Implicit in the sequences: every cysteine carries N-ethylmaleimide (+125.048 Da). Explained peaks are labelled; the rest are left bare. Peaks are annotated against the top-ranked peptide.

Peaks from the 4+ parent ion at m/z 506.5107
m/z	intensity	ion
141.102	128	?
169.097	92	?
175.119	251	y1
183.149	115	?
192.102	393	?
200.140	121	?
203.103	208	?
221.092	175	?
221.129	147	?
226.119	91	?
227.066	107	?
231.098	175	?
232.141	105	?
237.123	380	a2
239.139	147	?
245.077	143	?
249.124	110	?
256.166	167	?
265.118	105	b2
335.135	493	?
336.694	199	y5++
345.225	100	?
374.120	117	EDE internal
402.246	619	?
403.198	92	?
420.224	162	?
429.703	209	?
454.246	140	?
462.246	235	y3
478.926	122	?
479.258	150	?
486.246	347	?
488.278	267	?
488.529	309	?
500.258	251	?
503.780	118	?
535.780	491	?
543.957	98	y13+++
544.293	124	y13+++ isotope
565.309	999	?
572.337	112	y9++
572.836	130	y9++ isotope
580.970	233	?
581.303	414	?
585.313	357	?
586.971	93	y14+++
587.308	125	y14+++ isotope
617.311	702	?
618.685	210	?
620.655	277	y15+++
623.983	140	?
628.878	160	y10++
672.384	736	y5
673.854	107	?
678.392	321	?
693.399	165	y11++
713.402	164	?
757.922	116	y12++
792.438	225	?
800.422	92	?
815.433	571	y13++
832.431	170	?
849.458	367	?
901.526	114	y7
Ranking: {"YTEDEELNKTKPIWTR": 0.99}
PTMs: none
Molecular formula: C90H139N23O30
Calculated monoisotopic mass: 2022.0058 Da
Backbone bonds with an ion: 11 of 15
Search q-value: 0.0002
Protein: Heat shock protein 83 (Hsp83, P02828)
Neutral mass: 2022.014 Da
Order not shown by the fragments: N8-K9, T10-K11, P12-I13, W14-T15

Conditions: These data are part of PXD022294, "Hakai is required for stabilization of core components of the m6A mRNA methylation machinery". Sample source (organism): Drosophila melanogaster. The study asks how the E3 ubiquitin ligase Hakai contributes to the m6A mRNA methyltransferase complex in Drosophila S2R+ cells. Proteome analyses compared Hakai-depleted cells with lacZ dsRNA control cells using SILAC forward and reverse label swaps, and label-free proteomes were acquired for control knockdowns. Sample conditions: strain: S2R+; material: cells; genotype: control knockdown (lacZ dsRNA). The peptides come from proteins digested with trypsin. Instrument: Q Exactive Plus; fragmentation: HCD.